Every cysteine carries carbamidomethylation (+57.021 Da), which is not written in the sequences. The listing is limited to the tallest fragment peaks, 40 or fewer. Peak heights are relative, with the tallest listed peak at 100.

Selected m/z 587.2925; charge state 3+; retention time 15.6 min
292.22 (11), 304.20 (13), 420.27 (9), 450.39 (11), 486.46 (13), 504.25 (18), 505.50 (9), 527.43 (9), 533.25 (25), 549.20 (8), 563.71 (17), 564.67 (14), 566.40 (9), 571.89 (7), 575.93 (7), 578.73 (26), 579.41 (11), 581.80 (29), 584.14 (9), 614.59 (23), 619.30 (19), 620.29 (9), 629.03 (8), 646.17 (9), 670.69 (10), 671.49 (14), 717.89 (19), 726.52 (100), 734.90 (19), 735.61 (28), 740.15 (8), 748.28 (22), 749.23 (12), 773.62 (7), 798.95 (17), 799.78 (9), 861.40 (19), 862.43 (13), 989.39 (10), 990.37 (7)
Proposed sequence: YKQLTHQLEDAEER
Estimated probability: 0.99
Calculated mass: 1758.8537 Da | Mass error: +1.1 ppm | Intensity explained: 48% | Cleavages seen: 11 of 13 | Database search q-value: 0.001 | Organism: Caenorhabditis elegans | Neutral mass: 1758.856 Da
Peak labels: 292.22 [b2]; 304.20 [y2]; 420.27 [b3]; 450.39 [b7^2]; 486.46 [y8-H2O^2 or b12^3]; 504.25 [y4]; 533.25 [b4 or y13^3]; 563.71 [y9^2]; 614.59 [y10^2]; 619.30 [y5]; 620.29 [y5 13C]; 629.03 [b10^2]; 670.69 [y11^2]; 734.90 [y12^2]; 748.28 [y6]; 749.23 [y6 13C]; 798.95 [y13^2]; 861.40 [y7]; 862.43 [y7 13C]; 989.39 [y8]; 990.37 [y8 13C]

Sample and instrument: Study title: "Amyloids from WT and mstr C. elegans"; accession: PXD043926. The sample was prepared from Caenorhabditis elegans. Digestion protease: trypsin. MS2 spectra: HCD, acquired on Orbitrap Fusion Lumos. Low-resolution MS/MS; allow 0.5 m/z on fragment masses.